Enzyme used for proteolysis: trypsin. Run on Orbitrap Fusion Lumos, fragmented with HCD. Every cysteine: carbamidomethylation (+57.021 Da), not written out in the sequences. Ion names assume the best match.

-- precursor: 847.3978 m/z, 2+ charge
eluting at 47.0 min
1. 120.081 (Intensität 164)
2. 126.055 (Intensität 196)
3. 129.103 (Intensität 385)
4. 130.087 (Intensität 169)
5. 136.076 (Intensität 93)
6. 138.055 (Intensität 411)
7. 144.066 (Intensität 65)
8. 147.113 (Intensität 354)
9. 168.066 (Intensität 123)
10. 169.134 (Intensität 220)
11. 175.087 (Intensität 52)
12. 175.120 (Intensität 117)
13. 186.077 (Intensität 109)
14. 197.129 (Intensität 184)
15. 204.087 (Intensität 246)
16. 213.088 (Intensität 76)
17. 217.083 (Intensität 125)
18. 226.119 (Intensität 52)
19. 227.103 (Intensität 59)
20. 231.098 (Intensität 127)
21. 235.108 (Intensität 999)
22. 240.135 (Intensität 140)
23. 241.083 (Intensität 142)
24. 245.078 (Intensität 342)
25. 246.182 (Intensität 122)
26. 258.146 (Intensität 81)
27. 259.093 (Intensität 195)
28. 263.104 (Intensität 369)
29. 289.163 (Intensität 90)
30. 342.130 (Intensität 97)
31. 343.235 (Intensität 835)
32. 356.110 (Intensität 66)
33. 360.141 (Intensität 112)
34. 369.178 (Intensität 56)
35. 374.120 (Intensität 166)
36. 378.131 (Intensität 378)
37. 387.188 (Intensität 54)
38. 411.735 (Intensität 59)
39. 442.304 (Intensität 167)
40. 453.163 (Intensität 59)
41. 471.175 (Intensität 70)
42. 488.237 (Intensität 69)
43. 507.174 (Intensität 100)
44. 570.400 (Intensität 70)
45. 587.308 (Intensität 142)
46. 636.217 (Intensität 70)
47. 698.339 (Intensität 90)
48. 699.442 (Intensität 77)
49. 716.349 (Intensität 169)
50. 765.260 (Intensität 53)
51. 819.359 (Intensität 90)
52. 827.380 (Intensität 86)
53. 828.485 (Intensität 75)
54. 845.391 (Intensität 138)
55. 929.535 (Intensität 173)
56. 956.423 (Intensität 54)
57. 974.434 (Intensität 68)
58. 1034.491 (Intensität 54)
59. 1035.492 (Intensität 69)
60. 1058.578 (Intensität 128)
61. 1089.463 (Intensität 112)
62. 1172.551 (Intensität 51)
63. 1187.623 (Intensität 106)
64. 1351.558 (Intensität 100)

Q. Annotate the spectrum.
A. 147.113 [y1 +K]; 246.182 [y2 +V]; 343.235 [y3 +P]; 442.304 [y4 +V]; 570.400 [y5 +K]; 699.442 [y6 +E]; 828.485 [y7 +E]; 929.535 [y8 +T]; 1058.578 [y9 +E]; 1187.623 [y10 +E]; 716.349 [y12++ +DE]; 263.104 [b2 +DF]; 378.131 [b3 +D]; 507.174 [b4 +E]; 636.217 [b5 +E]; 765.260 [b6 +E]; 1351.558 [b11]; 129.103 [y1-H2O]; 130.087 [y1-NH3]; 235.108 [a2]; 169.134 [VP-CO internal]; 197.129 [VP internal]; 213.088 [ET-H2O internal]; 217.083 [DE-CO internal]; 231.098 [ET internal]; 240.135 [EK-H2O internal]; 241.083 [EE-H2O internal]; 245.078 [DE internal]; 258.146 [EK internal]; 259.093 [EE internal]; 342.130 [EET-H2O internal]; 356.110 [DEE-H2O internal]; 360.141 [EET internal]; 369.178 [EEK-H2O internal]; 374.120 [DEE internal]; 387.188 [EEK internal]; 488.237 [TEEK internal]; 120.081 [imm F]

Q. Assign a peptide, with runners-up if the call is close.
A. DFDEEETEEKVPVK - 0.99